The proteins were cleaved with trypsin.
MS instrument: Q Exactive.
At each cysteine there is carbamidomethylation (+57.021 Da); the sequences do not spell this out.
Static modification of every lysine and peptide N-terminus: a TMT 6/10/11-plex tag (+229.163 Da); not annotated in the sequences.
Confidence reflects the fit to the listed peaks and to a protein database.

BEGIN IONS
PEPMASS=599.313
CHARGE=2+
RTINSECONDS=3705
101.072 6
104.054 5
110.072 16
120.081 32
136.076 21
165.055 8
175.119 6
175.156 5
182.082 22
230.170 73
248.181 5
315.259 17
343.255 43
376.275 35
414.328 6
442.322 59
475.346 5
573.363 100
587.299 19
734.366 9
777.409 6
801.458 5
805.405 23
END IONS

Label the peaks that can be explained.
182.082 -> y1 +Y | 343.255 -> b1 +I | 442.322 -> b2 +V | 573.363 -> b3 +M | 801.458 -> b5 +PM | 315.259 -> a1 | 414.328 -> a2 | 101.072 -> immonium Q | 104.054 -> immonium M | 136.076 -> immonium Y | 230.170 -> whole tag

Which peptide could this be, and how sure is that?
IVMPMQSY
Assignment confidence: near certain, 99%
Runners-up: none

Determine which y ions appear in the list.
y1.

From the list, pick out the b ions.
b1, b2, b3 and b5.

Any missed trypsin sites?
None present.

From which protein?
Desmin b (desmb, Q05AI8), residues 418 to 425.